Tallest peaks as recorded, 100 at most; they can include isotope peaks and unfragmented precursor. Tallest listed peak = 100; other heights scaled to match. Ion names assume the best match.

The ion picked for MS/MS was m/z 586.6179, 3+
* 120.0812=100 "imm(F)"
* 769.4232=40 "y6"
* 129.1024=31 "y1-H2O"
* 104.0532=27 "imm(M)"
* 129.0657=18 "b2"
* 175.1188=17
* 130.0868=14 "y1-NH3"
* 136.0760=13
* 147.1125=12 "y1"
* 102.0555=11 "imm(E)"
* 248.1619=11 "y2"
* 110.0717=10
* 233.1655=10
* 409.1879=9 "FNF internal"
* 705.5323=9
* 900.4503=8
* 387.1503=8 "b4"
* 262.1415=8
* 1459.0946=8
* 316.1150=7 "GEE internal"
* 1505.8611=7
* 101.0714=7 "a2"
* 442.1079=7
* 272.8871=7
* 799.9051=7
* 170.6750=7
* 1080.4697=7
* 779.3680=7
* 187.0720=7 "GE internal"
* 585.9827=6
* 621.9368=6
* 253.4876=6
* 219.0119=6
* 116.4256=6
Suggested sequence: AGEEITEQMFNFITK 90%
Formula: C78H120N18O26S | Calculated mass: 1756.8342 Da | Matched intensity: 65% | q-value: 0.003 | Organism: Trypanosoma brucei | Observed mass: 1756.832 Da | Order not fixed by the main ion series: A1-G2, I5-M9, F10-I13

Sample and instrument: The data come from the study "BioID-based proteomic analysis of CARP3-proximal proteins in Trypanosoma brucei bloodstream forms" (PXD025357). Origin (species): Trypanosoma brucei. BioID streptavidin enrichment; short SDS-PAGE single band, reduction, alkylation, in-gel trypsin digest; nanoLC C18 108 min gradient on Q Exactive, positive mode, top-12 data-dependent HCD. Experimental condition: material: cells; time: bloodstream form. Digestion enzyme: trypsin. Source instrument: Q Exactive. Fragment m/z values are singly charged equivalents where a charge could be assigned, and as recorded otherwise.